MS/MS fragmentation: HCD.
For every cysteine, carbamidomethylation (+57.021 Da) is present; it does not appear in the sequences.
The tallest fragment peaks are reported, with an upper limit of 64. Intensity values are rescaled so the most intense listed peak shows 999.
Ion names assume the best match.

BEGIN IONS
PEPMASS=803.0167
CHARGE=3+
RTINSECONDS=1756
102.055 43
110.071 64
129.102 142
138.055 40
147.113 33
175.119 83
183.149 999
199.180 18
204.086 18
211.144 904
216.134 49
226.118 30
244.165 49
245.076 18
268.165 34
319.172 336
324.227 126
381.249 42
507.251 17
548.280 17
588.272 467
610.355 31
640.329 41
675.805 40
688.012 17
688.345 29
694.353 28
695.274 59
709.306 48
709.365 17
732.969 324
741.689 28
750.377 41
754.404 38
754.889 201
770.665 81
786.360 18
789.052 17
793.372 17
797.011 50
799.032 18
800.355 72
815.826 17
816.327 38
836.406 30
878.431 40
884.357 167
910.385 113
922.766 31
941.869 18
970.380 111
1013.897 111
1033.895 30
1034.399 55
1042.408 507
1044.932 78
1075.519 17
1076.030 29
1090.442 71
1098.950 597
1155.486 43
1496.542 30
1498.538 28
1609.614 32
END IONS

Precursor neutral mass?
That works out to 2406.028 Da: (m/z − 1.00728) × 3.

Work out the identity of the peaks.
110.071 [H immonium], 175.119 [y1], 183.149 [a2], 211.144 [b2], 319.172 [y3], 324.227 [b3], 381.249 [b4], 588.272 [y6], 640.329 [b7], 675.805 [b12 2+], 695.274 [y19 3+], 732.969 [y20 3+], 770.665 [y21 3+], 797.011 [precursor-H2O 3+], 800.355 [y8], 815.826 [y14 2+], 884.357 [y15 2+], 910.385 [b16 2+], 941.869 [y16 2+], 970.380 [y17 2+], 1013.897 [y18 2+], 1033.895 [y19-NH3 2+], 1034.399 [y19-NH3 2+ M+1], 1042.408 [y19 2+], 1044.932 [b19 2+], 1090.442 [y20-NH3 2+], 1098.950 [y20 2+], 1155.486 [y21 2+]

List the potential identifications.
PIIGSGDHCRPCPCPDGPDSGR
P(correct): 99%